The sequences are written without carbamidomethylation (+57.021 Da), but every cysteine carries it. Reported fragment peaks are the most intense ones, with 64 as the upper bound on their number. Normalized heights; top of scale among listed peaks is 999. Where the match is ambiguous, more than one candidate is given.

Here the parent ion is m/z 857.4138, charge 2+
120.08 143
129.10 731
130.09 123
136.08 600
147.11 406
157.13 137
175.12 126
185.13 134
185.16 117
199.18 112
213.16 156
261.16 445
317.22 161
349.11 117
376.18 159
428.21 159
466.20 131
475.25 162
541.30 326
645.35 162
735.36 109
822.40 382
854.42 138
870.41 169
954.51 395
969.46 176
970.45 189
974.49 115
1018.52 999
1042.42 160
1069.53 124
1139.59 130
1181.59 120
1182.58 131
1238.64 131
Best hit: ALSGGM[+15.9949]YPVSGVLGM[+15.9949]DK
Assignment confidence: 0.90
Elemental formula: C73H120N18O25S2 | Error: +1.0 ppm | Share of listed intensity explained: 49% | Cleavages seen: 7 of 16 | Source protein: Ornithine aminotransferase (A0A7M7G4M8) | Protein's organism: Nasonia vitripennis | Observed mass: 1712.813 Da | Order not shown by the fragments: A1-L2, S3-M6, P8-V9, G11-L13, G14-D16
Fragment annotation: y1-H2O at 129.10 | y1-NH3 at 130.09 | immonium Y at 136.08 | y1 at 147.11 | a2 at 157.13 | b2 at 185.13 | int. SGGM[+15.9949] at 349.11 | y4 at 466.20 | y7 at 735.36 | y8 at 822.40 | y10 at 1018.52 | y11 at 1181.59

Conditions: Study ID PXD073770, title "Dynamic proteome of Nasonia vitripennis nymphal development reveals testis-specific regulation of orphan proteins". Sampled organism(s): Nasonia vitripennis. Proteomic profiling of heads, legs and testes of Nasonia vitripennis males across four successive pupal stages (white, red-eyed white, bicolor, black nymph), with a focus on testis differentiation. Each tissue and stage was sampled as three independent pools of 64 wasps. Protease used: trypsin. Mass spectrometer: Q Exactive HF.